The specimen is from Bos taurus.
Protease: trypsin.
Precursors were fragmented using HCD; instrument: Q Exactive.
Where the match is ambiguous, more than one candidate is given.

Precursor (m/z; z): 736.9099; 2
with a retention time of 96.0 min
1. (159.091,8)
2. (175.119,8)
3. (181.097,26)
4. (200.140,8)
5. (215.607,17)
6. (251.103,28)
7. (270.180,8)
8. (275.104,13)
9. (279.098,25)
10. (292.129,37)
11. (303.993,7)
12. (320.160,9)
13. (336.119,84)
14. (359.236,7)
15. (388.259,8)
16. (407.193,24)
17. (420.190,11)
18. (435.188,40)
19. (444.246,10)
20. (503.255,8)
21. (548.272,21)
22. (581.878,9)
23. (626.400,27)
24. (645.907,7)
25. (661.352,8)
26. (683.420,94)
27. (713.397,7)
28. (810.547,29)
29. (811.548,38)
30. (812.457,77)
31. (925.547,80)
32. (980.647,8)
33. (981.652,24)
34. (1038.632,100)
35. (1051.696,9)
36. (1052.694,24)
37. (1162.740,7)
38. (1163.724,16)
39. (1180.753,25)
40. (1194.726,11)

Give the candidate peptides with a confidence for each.
DYGVLLEGPGLALR
Certainty: firm
Close rivals: none found

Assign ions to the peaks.
y1	175.119
a2	251.103
int(GVL)	270.180
b2	279.098
int(YGV)	320.160
b3	336.119
y3	359.236
a4	407.193
b4	435.188
b5	548.272
y6	626.400
b6	661.352
y7	683.420
y8	812.457
y9	925.547
y10	1038.632
y12	1194.726